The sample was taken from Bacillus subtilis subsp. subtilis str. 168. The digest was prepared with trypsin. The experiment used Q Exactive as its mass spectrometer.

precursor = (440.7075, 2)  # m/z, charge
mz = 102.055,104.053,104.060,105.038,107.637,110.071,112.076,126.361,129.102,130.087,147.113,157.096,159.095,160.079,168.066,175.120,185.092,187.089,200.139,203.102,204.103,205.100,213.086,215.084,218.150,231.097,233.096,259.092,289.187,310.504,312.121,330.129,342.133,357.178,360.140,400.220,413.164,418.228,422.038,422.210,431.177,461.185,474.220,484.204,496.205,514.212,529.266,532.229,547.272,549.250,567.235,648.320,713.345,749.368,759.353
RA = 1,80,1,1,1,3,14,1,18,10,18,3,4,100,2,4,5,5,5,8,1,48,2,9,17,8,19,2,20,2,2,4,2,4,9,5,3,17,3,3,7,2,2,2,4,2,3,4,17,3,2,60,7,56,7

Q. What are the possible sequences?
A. MTTEEAAK
Confidence: 99%

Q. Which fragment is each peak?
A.
m/z 147.113: y1
m/z 218.150: y2
m/z 289.187: y3
m/z 418.228: y4
m/z 547.272: y5
m/z 648.320: y6
m/z 749.368: y7
m/z 233.096: b2
m/z 129.102: y1-H2O
m/z 130.087: y1-NH3
m/z 200.139: y2-H2O
m/z 400.220: y4-H2O
m/z 529.266: y5-H2O
m/z 215.084: b2-H2O
m/z 205.100: a2
m/z 185.092: int(TT-H2O)
m/z 203.102: int(TT)
m/z 213.086: int(TE-H2O)
m/z 231.097: int(TE)
m/z 259.092: int(EE)
m/z 312.121: int(EEA-H2O)
m/z 330.129: int(EEA)
m/z 360.140: int(TEE)
m/z 431.177: int(TEEA)
m/z 461.185: int(TTEE)
m/z 102.055: imm(E)
m/z 104.053: imm(M)
m/z 204.103: int(TT)+i